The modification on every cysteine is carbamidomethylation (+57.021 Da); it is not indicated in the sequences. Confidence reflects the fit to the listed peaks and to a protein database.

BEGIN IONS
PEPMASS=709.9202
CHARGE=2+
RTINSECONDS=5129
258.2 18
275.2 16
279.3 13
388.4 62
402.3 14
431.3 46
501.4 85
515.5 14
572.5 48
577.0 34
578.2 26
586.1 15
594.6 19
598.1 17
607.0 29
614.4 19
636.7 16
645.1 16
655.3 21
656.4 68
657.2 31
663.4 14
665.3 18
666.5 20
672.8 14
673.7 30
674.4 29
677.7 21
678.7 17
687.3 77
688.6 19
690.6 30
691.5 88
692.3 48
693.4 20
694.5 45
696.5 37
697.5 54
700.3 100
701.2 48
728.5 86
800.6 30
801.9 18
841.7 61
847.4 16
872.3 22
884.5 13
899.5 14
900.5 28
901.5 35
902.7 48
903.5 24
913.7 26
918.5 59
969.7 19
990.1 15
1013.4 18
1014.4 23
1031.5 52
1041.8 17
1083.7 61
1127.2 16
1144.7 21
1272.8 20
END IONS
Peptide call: FTEQLIDLALKK
Estimated confidence: high
Lower-ranked matches: none in contention
PTMs: none; Formula: C66H111N15O19; Theoretical neutral mass: 1417.8181 Da; Precursor mass error: +5.5 ppm; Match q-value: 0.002; From protein: rDNA transcriptional regulator POL5 (POL5, P39985); Residues: 159-170; Protein's organism: Saccharomyces cerevisiae
Marked peaks: 258.2 y2-NH3, 275.2 y2, 388.4 y3, 572.5 y5, 586.1 y10 2+, 687.3 y6, 800.6 y7, 847.4 b7, 913.7 y8, 1031.5 b9, 1041.8 y9, 1144.7 b10, 1272.8 b11

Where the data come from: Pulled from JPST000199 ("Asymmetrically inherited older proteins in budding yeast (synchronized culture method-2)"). The sample material stems from Saccharomyces cerevisiae. Sample conditions: run type: fraction series; material: mother cells; time: one synchronized cell cycle from virgin G1 cells; fraction: 10. The digesting enzyme was trypsin. The instrument in this experiment was LTQ Orbitrap. Low-resolution MS/MS; allow 0.5 m/z on fragment masses.